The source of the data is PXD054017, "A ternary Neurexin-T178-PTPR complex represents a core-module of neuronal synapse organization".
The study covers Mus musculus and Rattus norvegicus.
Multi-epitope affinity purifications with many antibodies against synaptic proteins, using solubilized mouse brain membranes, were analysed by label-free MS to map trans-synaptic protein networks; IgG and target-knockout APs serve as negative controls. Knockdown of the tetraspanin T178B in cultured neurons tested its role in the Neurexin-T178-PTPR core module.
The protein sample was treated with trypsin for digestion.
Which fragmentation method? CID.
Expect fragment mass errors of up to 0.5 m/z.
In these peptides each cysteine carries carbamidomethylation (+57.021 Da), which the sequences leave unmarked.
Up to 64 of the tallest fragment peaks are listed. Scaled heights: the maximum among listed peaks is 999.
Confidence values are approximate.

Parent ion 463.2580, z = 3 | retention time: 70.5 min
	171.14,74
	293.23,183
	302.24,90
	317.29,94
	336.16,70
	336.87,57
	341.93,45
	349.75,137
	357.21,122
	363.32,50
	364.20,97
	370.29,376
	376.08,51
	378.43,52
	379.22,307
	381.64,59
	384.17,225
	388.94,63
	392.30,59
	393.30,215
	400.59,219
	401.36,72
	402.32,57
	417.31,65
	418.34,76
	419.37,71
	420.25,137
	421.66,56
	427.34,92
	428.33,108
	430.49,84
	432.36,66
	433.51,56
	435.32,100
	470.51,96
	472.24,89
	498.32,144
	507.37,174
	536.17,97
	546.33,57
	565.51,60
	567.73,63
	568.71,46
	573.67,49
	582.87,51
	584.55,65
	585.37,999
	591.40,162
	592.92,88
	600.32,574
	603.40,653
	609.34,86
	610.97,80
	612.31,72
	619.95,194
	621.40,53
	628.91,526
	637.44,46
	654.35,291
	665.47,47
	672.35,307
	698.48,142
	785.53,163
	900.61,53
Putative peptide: IGWLDSLGTQIGK [0.99]
Mods: none; Bond coverage: 10 of 12; Residues whose order the peaks leave open: I1-G2, L4-D5
Labelled peaks: y(3) = 317.29 | y(5) = 546.33 | y(6) = 603.40 | y(6)^2+ = 302.24 | y(11)^2+ = 609.34 | b(2) = 171.14 | b(3) = 357.21 | b(5) = 585.37 | b(6) = 672.35 | b(6)^2+ = 336.87 | b(9)^2+ = 472.24 | b(11)^2+ = 592.92 | b(12)^2+ = 621.40 | y(4)-H2O = 427.34 | y(4)-NH3 = 428.33 | y(7)-H2O = 698.48 | y(7)-H2O^2+ = 349.75 | y(10)-H2O^2+ = 507.37 | y(11)-H2O^2+ = 600.32 | y(12)-H2O^2+ = 628.91 | b(6)-H2O = 654.35 | y(6)-H2O^2+ or b(5)^2+ = 293.23 | b(7)^2+ or y(8)-H2O^2+ = 393.30 | b(7) or y(8)-H2O = 785.53